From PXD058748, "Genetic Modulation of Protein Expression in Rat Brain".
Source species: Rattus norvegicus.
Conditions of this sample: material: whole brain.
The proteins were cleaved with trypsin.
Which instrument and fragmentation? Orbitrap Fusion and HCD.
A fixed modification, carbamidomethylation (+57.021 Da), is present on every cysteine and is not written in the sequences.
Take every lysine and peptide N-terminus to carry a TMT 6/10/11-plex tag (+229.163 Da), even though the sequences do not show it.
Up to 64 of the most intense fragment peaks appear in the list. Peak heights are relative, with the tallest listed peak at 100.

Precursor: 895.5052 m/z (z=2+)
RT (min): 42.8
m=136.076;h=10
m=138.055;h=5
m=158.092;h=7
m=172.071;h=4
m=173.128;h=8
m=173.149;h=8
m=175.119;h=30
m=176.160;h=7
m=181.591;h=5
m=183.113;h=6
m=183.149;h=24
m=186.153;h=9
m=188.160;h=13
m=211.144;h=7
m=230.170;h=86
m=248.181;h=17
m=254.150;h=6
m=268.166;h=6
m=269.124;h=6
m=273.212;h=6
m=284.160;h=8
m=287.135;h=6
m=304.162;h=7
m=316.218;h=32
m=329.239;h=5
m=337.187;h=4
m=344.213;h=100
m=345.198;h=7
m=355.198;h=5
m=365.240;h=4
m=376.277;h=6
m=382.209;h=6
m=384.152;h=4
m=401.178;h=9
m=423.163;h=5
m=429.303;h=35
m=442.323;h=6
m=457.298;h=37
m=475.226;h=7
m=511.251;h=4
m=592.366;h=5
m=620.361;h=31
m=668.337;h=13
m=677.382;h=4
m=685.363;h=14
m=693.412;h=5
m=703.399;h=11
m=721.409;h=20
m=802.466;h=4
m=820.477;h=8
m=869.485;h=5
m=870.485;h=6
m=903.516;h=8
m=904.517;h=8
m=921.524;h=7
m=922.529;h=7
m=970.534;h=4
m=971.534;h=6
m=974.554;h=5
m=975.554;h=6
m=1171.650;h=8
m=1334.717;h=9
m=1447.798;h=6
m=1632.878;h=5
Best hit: NIYTVTALPIGNER (high, 99%)
Matched intensity: 76% | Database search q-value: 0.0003 | Source protein: Protein argonaute-1 (Ago1, A0A8I5Y871) | Neutral mass: 1788.996 Da | Residues the ladder does not order: A7-L8, P9-I10, G11-N12
Peak labels:
- 175.119: y1
- 304.162: y2
- 475.226: y4
- 685.363: y6
- 869.485: y8
- 970.534: y9
- 344.213: b1
- 457.298: b2
- 620.361: b3
- 721.409: b4
- 820.477: b5
- 921.524: b6
- 158.092: y1-NH3
- 287.135: y2-NH3
- 401.178: y3-NH3
- 668.337: y6-NH3
- 703.399: b4-H2O
- 802.466: b5-H2O
- 903.516: b6-H2O
- 974.554: b7-H2O
- 316.218: a1
- 429.303: a2
- 592.366: a3
- 693.412: a4
- 172.071: internal GN
- 183.149: internal LP-CO
- 211.144: internal LP
- 268.166: internal PIG
- 382.209: internal PIGN
- 511.251: internal PIGNE
- 136.076: immonium Y
- 230.170: intact tag
- 870.485: y8 13C
- 904.517: b6-H2O 13C
- 922.529: b6 13C
- 975.554: b7-H2O 13C